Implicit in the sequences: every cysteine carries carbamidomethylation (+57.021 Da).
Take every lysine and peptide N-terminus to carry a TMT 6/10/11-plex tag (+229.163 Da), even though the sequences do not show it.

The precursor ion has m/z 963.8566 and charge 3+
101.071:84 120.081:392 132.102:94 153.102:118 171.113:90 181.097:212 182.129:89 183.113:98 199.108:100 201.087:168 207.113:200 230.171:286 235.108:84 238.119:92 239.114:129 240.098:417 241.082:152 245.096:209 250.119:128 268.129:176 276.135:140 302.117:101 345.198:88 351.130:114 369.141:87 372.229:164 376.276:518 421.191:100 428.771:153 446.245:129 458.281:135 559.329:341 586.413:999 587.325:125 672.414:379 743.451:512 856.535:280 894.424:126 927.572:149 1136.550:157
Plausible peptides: {"DTLIALAEEQQIPM(ox)GFWDPLK": "90%"}
Modified residues: oxidation on M14
Elemental formula: C127[13C]8H211N27[15N]2O38S
Calculated mass: 2888.5400 Da
Precursor error: +2.8 ppm
Explained intensity: 57%
Backbone bonds with an ion: 9 of 20
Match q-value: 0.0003
Measured neutral mass: 2888.548 Da
Residues whose order the peaks leave open: E8-D18, P19-L20
Peak identities: 586.413 y3 | 376.276 y1 | 743.451 b5 | 120.081 immonium F | 672.414 b4 | 559.329 b3 | 230.171 cleaved tag | 856.535 b6 | 245.096 int PM(ox) | 201.087 int AE | 927.572 b7 | 446.245 b2 | 302.117 int PM(ox)G | 345.198 b1 | 101.071 immonium Q

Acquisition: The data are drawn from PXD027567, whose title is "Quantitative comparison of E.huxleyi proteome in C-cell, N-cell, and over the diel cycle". The sample material stems from Emiliania huxleyi. Proteolysis: trypsin. Run on Q Exactive HF, fragmented with HCD.